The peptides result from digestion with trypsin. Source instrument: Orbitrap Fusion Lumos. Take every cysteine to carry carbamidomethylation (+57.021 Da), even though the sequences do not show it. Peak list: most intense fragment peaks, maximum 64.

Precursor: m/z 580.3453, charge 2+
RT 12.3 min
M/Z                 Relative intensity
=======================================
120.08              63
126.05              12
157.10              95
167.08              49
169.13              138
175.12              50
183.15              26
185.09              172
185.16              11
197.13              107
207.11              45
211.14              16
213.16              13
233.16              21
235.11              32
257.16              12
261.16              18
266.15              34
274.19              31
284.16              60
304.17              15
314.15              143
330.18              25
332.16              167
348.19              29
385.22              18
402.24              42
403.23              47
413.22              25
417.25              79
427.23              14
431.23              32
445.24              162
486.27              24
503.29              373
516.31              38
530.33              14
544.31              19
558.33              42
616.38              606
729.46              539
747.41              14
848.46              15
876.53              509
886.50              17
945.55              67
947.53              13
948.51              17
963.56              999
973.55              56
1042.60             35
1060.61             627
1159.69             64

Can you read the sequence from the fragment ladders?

The 2+ precursor ion, m/z 580.3453, has neutral mass 1158.676 Da.

y series, read from the C-terminus, beginning at water plus a proton (19.018):
y1 175.12: +156.10 = R
y2 274.19: +99.07 = V
y3 402.24: +128.05 = Q
y4 503.29: +101.05 = T
y5 616.38: +113.09 = L/I
y6 729.46: +113.08 = L/I
y7 876.53: +147.07 = F
y8 963.56: +87.03 = S
y9 1060.61: +97.05 = P
Final y -> MH+: 99.07 = V

Take a proton (1.007) as the start and read the b series from the N-terminus:
b2 197.13: +196.12 = possibly P + V (order not shown)
b3 284.16: +87.03 = S
b4 431.23: +147.07 = F
b5 544.31: +113.08 = L/I
b? 886.50: +342.19 = possibly R + W (order not shown)
Interval from the last b ion to the full peptide (MH+ less H2O): 255.17 = possibly R + V (order not shown)

The spectrum is assigned to VPSFLITQVR, calculated mass 1158.676 Da. The mass differences alone cannot distinguish L from I.

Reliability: 99%
Peak assignments: 175.12: y1; 274.19: y2; 402.24: y3; 503.29: y4; 616.38: y5; 729.46: y6; 876.53: y7; 963.56: y8; 1060.61: y9; 197.13: b2; 284.16: b3; 431.23: b4; 544.31: b5; 886.50: b8; 257.16: y2-NH3; 385.22: y3-NH3; 486.27: y4-NH3; 945.55: y8-H2O; 1042.60: y9-H2O; 266.15: b3-H2O; 413.22: b4-H2O; 169.13: a2; 403.23: a4; 516.31: a5; 157.10: internal-PS-CO; 167.08: internal-PS-H2O; 185.09: internal-PS; 207.11: internal-SF-CO; 233.16: internal-FL-CO; 235.11: internal-SF; 261.16: internal-FL; 314.15: internal-PSF-H2O; 330.18: internal-SFL-H2O; 332.16: internal-PSF; 348.19: internal-SFL; 445.24: internal-PSFL; 558.33: internal-PSFLI; 120.08: imm(F)